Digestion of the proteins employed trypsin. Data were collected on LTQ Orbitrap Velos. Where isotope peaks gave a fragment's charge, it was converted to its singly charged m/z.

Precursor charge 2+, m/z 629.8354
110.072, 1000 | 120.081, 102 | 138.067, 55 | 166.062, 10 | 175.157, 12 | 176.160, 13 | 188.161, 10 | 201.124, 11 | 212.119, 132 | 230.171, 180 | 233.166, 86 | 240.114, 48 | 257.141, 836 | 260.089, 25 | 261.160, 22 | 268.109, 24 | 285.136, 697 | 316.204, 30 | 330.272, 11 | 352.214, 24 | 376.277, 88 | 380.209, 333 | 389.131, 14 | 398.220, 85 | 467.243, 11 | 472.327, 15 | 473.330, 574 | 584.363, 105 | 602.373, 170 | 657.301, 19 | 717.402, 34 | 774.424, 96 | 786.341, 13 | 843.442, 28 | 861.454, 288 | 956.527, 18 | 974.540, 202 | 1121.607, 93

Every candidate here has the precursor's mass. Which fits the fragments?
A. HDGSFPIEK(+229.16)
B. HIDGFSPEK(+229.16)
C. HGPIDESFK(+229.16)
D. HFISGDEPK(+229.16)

D = HFISGDEPK(+229.16). b and y ion matches: 2 for A, 4 for B, 2 for C and 12 for D.

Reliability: very strong, 99%
Matched peaks:
  110.07 imm(H)
  257.14 a2
  285.14 b2
  473.33 y2
  380.21 b3-H2O
  861.45 y6
  974.54 y7
  230.17 whole tag
  602.37 y3
  584.36 y3-H2O
  120.08 imm(F)
  774.42 y5
  1121.61 y8
  376.28 y1
  233.17 int. FI-CO
  398.22 b3
  717.40 y4
  843.44 y6-H2O
  260.09 int. SGD
  261.16 int. FI
  657.30 b6
  956.53 y7-H2O
  389.13 int. SGDE
  786.34 b7
  467.24 b4-H2O
  201.12 int. IS